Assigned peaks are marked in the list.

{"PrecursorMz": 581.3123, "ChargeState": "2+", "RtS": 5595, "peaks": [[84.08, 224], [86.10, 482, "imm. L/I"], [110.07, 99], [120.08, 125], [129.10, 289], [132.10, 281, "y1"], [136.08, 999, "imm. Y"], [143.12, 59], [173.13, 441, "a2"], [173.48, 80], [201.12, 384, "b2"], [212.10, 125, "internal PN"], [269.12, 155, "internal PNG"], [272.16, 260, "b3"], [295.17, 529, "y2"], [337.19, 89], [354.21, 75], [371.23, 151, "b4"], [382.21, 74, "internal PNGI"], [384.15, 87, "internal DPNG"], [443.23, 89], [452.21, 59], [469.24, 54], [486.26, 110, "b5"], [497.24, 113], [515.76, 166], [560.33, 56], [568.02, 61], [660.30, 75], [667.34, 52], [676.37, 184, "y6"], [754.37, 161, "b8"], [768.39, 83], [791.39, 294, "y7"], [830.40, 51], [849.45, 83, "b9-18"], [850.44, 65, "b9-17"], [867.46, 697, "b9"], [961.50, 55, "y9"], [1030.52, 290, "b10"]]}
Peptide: SLAVDPNGIYL
Conf.: 0.50
Other contenders: SLAVDPNGLYL 0.50
These differ only by I and L, which have the same mass.

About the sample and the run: Sample organism: Homo sapiens. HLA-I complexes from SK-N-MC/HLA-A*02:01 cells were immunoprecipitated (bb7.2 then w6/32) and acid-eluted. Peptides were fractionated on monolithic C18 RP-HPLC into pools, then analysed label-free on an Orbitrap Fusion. Sample conditions: run type: fraction series; strain: SK-N-MC expressing HLA-A*02:01; material: cells; health: Ewing sarcoma; treatment: interferon gamma; dose: 100 IU/mL; time: 24 h; extract: HLA class I peptides (bb7.2 immunoprecipitation); fraction: 6. The analysis was done without digesting the sample with a protease. The peptide ions were fragmented by HCD; the mass spectrometer was Orbitrap Fusion.